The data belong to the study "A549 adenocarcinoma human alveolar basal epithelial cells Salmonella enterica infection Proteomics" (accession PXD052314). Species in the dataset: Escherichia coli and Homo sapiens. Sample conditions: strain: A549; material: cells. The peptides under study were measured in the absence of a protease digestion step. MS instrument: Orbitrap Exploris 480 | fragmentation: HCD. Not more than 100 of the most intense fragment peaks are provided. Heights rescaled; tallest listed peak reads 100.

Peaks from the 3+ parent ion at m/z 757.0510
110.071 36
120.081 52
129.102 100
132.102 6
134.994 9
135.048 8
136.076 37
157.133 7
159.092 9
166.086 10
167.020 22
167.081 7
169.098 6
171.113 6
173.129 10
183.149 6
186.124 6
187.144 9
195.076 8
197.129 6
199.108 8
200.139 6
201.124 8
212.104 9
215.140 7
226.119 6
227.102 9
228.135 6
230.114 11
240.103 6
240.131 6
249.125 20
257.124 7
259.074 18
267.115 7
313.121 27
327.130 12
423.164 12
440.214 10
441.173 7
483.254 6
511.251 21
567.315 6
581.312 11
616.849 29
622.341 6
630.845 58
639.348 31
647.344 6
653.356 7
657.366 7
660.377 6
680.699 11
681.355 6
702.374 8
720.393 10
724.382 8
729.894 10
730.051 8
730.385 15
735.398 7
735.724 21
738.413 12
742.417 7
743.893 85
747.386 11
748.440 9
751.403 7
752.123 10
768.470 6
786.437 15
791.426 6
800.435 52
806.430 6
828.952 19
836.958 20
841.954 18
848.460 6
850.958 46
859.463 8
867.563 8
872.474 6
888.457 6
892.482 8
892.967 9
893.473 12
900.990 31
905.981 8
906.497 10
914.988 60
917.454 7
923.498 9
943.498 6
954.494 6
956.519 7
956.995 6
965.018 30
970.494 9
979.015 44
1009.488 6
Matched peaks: 120.081 [imm F]; 136.076 [imm Y]; 166.086 [y1]; 249.125 [y2-CH4SO]; 313.121 [y2]; 581.312 [b10 2+]; 630.845 [b11 2+]; 735.724 [precursor-CH4SO 3+]; 743.893 [b13 2+]; 791.426 [b14-H2O 2+]; 800.435 [b14 2+]; 841.954 [b15-H2O 2+]; 850.958 [b15 2+]; 905.981 [b16-H2O 2+]; 914.988 [b16 2+]; 970.494 [b17-NH3 2+]; 979.015 [b17 2+]
Hits:
1. RGSQQYRALTVPELTQQM(+15.99)F (confidence 0.90)
Molecular formula: C98H157N29O31S
Monoisotopic mass: 2268.1321 Da